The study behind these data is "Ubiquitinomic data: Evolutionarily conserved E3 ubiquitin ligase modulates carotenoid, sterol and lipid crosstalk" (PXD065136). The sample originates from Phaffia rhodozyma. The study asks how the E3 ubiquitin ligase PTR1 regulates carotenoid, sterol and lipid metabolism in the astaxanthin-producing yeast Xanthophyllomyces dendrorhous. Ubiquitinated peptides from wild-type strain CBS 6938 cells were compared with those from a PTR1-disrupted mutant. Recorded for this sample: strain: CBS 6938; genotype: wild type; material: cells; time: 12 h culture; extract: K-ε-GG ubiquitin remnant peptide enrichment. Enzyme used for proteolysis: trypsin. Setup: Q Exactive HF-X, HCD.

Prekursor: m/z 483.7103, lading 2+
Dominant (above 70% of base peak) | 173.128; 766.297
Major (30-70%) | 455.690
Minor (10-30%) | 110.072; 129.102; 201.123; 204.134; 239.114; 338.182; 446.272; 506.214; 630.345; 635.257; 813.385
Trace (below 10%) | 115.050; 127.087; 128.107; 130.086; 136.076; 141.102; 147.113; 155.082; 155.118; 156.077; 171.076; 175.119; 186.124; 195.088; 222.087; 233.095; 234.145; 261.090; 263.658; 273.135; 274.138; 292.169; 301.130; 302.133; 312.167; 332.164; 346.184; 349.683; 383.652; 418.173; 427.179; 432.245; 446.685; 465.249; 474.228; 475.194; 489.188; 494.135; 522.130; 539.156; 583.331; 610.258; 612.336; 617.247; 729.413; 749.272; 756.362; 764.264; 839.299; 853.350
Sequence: TVMEC(cam)NGR
P(correct): 0.99
Mods: carbamidomethylation on C5 | Molecular formula: C36H63N13O14S2 | Calculated mass: 965.4059 Da | Error: +0.2 ppm | Bonds covered: 5 of 7 | Protein's organism: Phaffia rhodozyma
Peak annotations: 175.119 (y1 +R) | 346.184 (y3 +NG) | 506.214 (y4 +C(cam)) | 635.257 (y5 +E) | 766.297 (y6 +M) | 383.652 (y6^2) | 201.123 (b2 +TV) | 332.164 (b3 +M) | 489.188 (y4-17) | 617.247 (y5-18) | 749.272 (y6-17) | 173.128 (a2) | 475.194 (parent-17^2) | 233.095 (int(ME-28)) | 261.090 (int(ME))
Apparently also in the isolation window: THVPTPTSK, charge 2, m/z 484.26; its peaks: 147.113 (y1) | 234.145 (y2) | 239.114 (b2) | 338.182 (b3) | 432.245 (y4) | 630.345 (y6) | 729.413 (y7)